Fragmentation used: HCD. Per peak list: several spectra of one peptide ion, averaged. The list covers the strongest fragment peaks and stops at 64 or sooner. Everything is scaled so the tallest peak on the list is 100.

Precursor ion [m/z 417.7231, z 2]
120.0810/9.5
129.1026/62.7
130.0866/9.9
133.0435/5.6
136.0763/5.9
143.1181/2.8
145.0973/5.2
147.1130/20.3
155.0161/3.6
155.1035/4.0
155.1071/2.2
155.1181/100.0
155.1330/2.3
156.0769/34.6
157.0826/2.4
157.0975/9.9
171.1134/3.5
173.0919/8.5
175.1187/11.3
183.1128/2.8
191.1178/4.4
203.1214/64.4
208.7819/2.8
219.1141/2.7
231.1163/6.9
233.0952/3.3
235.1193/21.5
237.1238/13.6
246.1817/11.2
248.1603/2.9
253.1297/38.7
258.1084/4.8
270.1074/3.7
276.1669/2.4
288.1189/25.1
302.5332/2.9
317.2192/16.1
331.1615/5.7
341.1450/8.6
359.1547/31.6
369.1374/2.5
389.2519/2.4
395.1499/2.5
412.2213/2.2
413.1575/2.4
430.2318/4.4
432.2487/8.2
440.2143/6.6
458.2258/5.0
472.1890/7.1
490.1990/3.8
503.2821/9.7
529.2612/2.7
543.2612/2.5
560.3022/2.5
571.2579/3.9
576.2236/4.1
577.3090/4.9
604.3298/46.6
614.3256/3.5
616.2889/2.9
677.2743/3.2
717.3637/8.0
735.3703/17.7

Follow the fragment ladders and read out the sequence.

The precursor at m/z 417.7231, charge 2+, has a neutral mass of 833.432 Da.

y series, reading in from the C-terminus, initial value water plus a proton (19.018):
y1 147.1130: +128.0952 = K
y2 246.1817: +99.0687 = V
y3 317.2192: +71.0375 = A
y4 432.2487: +115.0295 = D
y5 503.2821: +71.0334 = A
y6 604.3298: +101.0477 = T
y7 735.3703: +131.0405 = M
Last y ion to whole peptide (MH+): 99.07 = V

Answer: the peptide is VMTADAVK, with calculated mass 833.432 Da.

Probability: 99%
Ions assigned:
  129.1026 y1-H2O
  130.0866 y1-NH3
  147.1130 y1
  203.1214 a2
  231.1163 b2
  246.1817 y2
  258.1084 int. ADA
  270.1074 int. TAD-H2O
  288.1189 int. TAD
  317.2192 y3
  359.1547 int. TADA
  432.2487 y4
  503.2821 y5
  571.2579 b6-H2O
  604.3298 y6
  717.3637 y7-H2O
  735.3703 y7